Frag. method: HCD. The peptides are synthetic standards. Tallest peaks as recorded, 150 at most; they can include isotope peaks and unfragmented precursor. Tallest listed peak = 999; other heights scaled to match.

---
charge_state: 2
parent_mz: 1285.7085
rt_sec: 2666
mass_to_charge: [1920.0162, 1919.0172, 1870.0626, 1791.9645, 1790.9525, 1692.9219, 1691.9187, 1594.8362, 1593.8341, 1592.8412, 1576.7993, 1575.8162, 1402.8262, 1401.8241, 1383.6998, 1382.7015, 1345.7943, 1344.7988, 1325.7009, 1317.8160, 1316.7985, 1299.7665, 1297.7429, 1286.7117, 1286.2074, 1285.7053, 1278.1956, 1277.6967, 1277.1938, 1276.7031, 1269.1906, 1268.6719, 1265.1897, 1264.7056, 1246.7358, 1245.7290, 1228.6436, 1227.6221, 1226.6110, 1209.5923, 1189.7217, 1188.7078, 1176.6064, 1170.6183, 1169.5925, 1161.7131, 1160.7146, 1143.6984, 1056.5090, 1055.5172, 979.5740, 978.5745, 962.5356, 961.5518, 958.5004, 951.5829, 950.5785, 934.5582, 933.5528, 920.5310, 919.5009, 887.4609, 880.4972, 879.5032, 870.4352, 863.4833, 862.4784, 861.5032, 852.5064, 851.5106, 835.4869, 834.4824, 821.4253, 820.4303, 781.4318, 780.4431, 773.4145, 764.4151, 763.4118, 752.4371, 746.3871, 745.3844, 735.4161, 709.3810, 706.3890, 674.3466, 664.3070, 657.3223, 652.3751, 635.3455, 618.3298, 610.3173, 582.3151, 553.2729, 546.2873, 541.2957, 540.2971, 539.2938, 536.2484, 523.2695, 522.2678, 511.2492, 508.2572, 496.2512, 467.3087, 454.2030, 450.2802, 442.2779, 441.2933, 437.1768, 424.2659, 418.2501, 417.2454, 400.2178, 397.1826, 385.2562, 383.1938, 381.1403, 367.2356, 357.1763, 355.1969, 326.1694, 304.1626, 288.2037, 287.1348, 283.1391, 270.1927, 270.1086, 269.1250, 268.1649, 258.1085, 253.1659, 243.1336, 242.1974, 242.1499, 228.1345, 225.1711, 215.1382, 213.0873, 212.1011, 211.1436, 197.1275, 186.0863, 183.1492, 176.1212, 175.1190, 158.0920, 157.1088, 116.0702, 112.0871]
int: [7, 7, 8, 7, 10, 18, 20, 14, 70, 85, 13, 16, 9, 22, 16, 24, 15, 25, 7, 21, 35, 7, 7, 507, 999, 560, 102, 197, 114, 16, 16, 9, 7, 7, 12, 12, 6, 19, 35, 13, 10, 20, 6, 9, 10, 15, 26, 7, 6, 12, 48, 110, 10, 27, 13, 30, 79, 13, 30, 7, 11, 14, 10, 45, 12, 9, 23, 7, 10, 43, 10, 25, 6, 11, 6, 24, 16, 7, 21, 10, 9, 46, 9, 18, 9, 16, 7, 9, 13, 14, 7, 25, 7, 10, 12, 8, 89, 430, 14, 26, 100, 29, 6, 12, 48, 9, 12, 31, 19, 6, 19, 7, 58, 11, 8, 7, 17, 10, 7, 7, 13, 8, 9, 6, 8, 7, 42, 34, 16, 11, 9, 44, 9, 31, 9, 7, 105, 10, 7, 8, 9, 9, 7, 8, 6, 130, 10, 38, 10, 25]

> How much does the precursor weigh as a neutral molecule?
2569.402 Da, i.e. (m/z − 1.00728) × 2.

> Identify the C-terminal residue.
R (arginine).

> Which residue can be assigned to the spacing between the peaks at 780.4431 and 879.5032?
For a gap of 99.0601, the match is valine (V), with residue mass 99.0684.

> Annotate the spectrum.
112.0871 → imm R-17
157.1088 → y1-18
158.0920 → y1-17
175.1190 → y1
176.1212 → y1 13C
183.1492 → internal LP-28
186.0863 → internal NA
197.1275 → internal VP
211.1436 → internal LP
212.1011 → internal PN
215.1382 → internal EL-28
228.1345 → internal QV
242.1499 → internal IQ
242.1974 → a2
243.1336 → internal EL
253.1659 → b2-17
258.1085 → internal QE
268.1649 → internal LPG
269.1250 → internal GPN
270.1086 → internal PGD
270.1927 → b2
283.1391 → internal PNA
287.1348 → y2-17
304.1626 → y2
357.1763 → internal DIQ
367.2356 → internal VPIG
383.1938 → internal LPGD
397.1826 → internal PNAN
400.2178 → y3-17
417.2454 → y3
418.2501 → y3 13C
424.2659 → b4
496.2512 → internal PNANV
511.2492 → internal PGDIQ
522.2678 → b5-17
523.2695 → b5-17 13C
539.2938 → b5
540.2971 → b5 13C
541.2957 → b5 13C2
546.2873 → y4
610.3173 → internal PGDIQV
635.3455 → b6-17
652.3751 → b6
657.3223 → y5-17
674.3466 → y5
752.4371 → a7
763.4118 → b7-17
764.4151 → b7-17 13C
773.4145 → y6
780.4431 → b7
851.5106 → a8
852.5064 → a8 13C
862.4784 → b8-17
863.4833 → b8-17 13C
870.4352 → y7-17
879.5032 → b8
887.4609 → y7
950.5785 → a9
951.5829 → a9 13C
958.5004 → y8
961.5518 → b9-17
978.5745 → b9
979.5740 → b9 13C
1055.5172 → y9-17
1160.7146 → a11
1161.7131 → a11 13C
1169.5925 → y10
1188.7078 → b11
1209.5923 → y11-17
1226.6110 → y11
1227.6221 → y11 13C
1245.7290 → b12
1246.7358 → b12 13C
1276.7031 → precursor-18^2
1277.1938 → precursor-17^2
1277.6967 → precursor-17^2 13C
1278.1956 → precursor-17^2 13C2
1285.7053 → precursor^2
1286.2074 → precursor^2 13C
1286.7117 → precursor^2 13C2
1316.7985 → a13
1344.7988 → b13
1345.7943 → b13 13C
1382.7015 → y13
1383.6998 → y13 13C
1401.8241 → b14
1402.8262 → b14 13C
1575.8162 → y15-17
1592.8412 → y15
1593.8341 → y15 13C
1594.8362 → y15 13C2
1691.9187 → y16
1692.9219 → y16 13C
1919.0172 → y18
1920.0162 → y18 13C

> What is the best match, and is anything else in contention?
1) RLPGDIQVVPIGVGPNANVQELER	99%

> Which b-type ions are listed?
b2, b4, b5, b6, b7, b8, b9, b11, b12, b13 and b14.

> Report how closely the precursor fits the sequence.
The m/z should be 1285.7061 in theory, so the error is +1.9 ppm.